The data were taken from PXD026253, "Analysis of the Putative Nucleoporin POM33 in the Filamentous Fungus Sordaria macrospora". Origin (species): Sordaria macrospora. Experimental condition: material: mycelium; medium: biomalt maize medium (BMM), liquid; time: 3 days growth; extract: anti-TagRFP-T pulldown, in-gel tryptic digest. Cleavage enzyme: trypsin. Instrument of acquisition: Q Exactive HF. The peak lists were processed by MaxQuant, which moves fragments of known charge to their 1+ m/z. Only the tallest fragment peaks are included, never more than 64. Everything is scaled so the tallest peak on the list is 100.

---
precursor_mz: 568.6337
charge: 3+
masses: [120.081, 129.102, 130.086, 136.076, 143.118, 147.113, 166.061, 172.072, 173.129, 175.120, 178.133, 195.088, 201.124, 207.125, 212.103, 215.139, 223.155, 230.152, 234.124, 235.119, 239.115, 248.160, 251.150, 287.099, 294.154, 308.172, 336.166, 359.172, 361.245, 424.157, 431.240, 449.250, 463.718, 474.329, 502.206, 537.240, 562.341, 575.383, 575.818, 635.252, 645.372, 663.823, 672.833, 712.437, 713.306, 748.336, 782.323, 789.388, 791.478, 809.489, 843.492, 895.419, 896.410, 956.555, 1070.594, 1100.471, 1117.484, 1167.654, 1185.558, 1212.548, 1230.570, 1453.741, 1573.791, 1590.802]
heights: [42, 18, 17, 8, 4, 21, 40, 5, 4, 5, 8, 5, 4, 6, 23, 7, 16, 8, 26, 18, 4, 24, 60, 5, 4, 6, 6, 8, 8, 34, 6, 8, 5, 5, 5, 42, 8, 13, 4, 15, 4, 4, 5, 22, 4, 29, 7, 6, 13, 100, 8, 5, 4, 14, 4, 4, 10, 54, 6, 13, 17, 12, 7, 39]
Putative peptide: IHGNDPNFPHTIITK
Reliability: almost certain
Other candidates: n/a
Mods: none
Molecular formula: C77H118N22O22
Share of listed intensity explained: 76%
Source protein: Uncharacterized protein (SMACR_05693, A0A8S8ZV98)
Organism: Sordaria macrospora
Order taken from the database: N4-D5, H10-T11
Ions assigned: {"imm F": 120.081, "y1-H2O": 129.102, "y1-NH3": 130.086, "y1": 147.113, "internal-GN": 172.072, "internal-HG": 195.088, "internal-PH-CO": 207.125, "internal-PN": 212.103, "internal-TI": 215.139, "a2": 223.155, "y2-H2O": 230.152, "internal-PH": 235.119, "internal-HT": 239.115, "y2": 248.160, "b2": 251.150, "internal-GND": 287.099, "b3": 308.172, "internal-PHT": 336.166, "internal-PNF": 359.172, "y3": 361.245, "internal-HGND": 424.157, "internal-PHTI": 449.250, "y4": 474.329, "b5": 537.240, "y10-NH3²⁺": 575.818, "y6": 712.437, "b7": 748.336, "y7-H2O": 791.478, "y7": 809.489, "y8": 956.555, "y9": 1070.594, "y10": 1167.654, "b11-H2O": 1212.548, "b11": 1230.570, "y13": 1453.741, "y14": 1590.802}